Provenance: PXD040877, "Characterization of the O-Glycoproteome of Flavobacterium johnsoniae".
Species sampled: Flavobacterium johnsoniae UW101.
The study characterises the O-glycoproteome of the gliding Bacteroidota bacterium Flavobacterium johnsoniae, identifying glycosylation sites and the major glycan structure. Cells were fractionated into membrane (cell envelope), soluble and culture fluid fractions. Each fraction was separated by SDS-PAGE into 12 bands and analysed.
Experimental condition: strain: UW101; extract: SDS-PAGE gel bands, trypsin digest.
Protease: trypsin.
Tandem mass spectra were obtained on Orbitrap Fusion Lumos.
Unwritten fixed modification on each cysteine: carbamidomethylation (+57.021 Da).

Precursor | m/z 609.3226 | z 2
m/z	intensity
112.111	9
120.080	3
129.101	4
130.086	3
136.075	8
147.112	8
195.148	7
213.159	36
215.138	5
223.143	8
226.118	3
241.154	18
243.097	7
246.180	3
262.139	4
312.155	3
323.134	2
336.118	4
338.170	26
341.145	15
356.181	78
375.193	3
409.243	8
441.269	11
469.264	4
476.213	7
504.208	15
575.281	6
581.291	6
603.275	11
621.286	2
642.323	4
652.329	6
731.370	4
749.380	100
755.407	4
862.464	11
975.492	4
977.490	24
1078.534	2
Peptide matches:
1. [Delta:H(2)C(2)]-LTDIPAGDYVK | 0.90
Modified residues: an acetaldehyde adduct on the N-terminus
Monoisotopic mass: 1216.6340 Da
Mass error: -2.7 ppm
Backbone bonds with an ion: 9 of 10
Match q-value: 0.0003
Protein: Hypothetical lipoprotein (Fjoh_5006, A5F9W8)
Protein positions: 108-118
Organism: Flavobacterium johnsoniae
Observed mass: 1216.631 Da
Residues the ladder does not order: G7-D8
Assignments:
749.38: y7
356.18: b3
213.16: a2
338.17: b3-H2O
977.49: y9
241.15: b2
504.21: internal PAGDY
341.15: internal PAGD
862.46: y8
603.28: internal PAGDYV
441.27: a4
112.11: a1
409.24: y3
136.08: Imm-Y
147.11: y1
223.14: b2-H2O
652.33: y6
581.29: y5
469.26: b4
731.37: y7-H2O
336.12: internal GDY
129.10: y1-H2O
226.12: internal PAG
246.18: y2
375.19: y7^2+
130.09: y1-NH3
1078.53: y10